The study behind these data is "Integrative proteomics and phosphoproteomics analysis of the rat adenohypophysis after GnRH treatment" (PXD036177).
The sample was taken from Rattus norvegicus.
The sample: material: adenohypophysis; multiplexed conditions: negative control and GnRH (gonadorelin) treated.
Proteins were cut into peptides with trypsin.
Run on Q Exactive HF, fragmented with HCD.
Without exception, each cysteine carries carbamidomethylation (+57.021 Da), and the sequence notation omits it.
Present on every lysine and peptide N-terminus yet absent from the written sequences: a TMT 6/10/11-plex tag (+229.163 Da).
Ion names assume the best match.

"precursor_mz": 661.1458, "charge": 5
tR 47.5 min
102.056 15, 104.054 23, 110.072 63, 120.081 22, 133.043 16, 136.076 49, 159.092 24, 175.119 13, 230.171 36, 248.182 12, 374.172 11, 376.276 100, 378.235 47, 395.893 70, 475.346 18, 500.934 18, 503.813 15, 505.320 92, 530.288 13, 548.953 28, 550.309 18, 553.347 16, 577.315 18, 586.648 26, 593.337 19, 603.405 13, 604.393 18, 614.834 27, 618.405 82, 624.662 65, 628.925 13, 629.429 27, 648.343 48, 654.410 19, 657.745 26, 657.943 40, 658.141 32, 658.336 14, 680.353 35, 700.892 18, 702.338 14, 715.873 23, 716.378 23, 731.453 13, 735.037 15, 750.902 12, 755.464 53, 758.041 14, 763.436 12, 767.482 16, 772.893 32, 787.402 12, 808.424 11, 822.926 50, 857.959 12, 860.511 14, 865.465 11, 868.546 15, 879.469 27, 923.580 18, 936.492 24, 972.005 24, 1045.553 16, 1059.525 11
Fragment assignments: y1 +K = 376.276; y2 +E = 505.320; y3 +L = 618.405; y4 +H = 755.464; y4^2 = 378.235; y5 +L = 868.546; y7^2 +CA = 550.309; y8^2 +E = 614.834; y9^2 +M = 680.353; y10^2 +A = 715.873; y11^2 +N = 772.893; b6^2 = 593.337; b6^3 = 395.893; b8^2 +WE = 750.902; b8^3 = 500.934; b10^2 +SG = 822.926; b10^3 = 548.953; b11^2 +L = 879.469; b11^3 = 586.648; b12^2 +N = 936.492; b12^3 = 624.662; b13^2 +A = 972.005; b13^3 = 648.343; b15^3 +ME = 735.037; p-NH3^5 = 657.745; immonium E = 102.056; immonium M = 104.054; immonium H = 110.072; immonium C(cam) = 133.043; immonium W = 159.092; tag ion = 230.171; p-NH3^5+i = 657.943; p-NH3^5+2i = 658.141; p-NH3^5+3i = 658.336; y10^2+i = 716.378
Ranked matches:
  KPDRDDWESGLNAMECALHLEK - 99%
Mods: only the fixed ones
Elemental formula: C134[13C]12H232N35[15N]3O44S2
Explained intensity: 73%
Bonds covered: 13 of 21
Residues the ladder does not order: K1-D6, W7-E8, S9-G10, C16-A17